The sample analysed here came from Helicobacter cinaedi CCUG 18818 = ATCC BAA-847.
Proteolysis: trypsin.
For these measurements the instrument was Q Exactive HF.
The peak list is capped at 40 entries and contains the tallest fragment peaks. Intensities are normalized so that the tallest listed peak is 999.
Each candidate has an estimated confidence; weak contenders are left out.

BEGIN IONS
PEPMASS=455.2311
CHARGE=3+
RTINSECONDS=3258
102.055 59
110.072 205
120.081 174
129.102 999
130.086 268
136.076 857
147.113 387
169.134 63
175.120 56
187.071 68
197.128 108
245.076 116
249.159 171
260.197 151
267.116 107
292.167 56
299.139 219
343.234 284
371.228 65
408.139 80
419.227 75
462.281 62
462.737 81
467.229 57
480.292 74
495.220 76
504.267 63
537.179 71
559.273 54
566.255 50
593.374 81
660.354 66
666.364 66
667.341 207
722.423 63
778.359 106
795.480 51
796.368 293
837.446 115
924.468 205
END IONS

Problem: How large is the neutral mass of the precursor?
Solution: Multiplying (m/z − 1.00728) by 3 gives a neutral mass of 1362.671 Da.

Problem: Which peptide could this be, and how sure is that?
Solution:
1. IYYKEYDEIK | very strong, 99%

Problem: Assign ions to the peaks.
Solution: 147.11 y1+; 260.20 y2+; 504.27 y4+; 796.37 y6+; 924.47 y7+; 462.74 y7++; 129.10 y1-H2O+; 130.09 y1-NH3+; 371.23 y3-H2O+; 778.36 y6-H2O+; 249.16 a2+; 245.08 DE internal; 292.17 YK internal; 408.14 EYD internal; 537.18 EYDE internal; 102.06 imm. E; 136.08 imm. Y

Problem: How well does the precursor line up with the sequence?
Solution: Error +0.5 ppm vs. calculated m/z 455.2309.

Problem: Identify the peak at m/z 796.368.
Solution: Ion: y6+. m/z: 796.368. Corresponds to the last 6 residues (EYDEIK), charge 1+.

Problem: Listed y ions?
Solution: y1, y2, y4, y6 and y7.